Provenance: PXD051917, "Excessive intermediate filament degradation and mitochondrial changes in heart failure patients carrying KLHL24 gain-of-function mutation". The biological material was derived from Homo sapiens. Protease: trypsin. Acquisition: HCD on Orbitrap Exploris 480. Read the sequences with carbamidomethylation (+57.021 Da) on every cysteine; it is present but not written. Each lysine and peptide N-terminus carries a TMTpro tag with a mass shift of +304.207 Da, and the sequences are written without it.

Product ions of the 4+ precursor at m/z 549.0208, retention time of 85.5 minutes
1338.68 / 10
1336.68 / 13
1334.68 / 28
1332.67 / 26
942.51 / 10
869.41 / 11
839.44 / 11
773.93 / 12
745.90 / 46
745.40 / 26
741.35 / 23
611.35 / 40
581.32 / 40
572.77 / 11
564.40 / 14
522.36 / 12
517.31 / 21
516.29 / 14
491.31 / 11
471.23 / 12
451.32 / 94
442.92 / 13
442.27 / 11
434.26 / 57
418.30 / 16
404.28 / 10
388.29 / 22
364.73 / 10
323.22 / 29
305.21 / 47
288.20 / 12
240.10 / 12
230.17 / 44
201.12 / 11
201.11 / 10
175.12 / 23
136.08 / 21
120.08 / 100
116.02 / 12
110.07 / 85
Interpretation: EFCQQEVEPMCK
Assignment confidence: 0.99
Calculated mass: 2192.0561 Da; Error: -0.9 ppm; Explained intensity: 41%; Cleavages seen: 7 of 11; From protein: Ubiquitin thioesterase OTUB1 (OTUB1, Q96FW1); Position in protein: 202-213; Protein's organism: Homo sapiens; Observed mass: 2192.054 Da
Peak assignments:
120.08: immonium F
305.21: whole tag
434.26: b1
451.32: y1
581.32: b2
611.35: y2
741.35: b3
839.44: y4
869.41: b4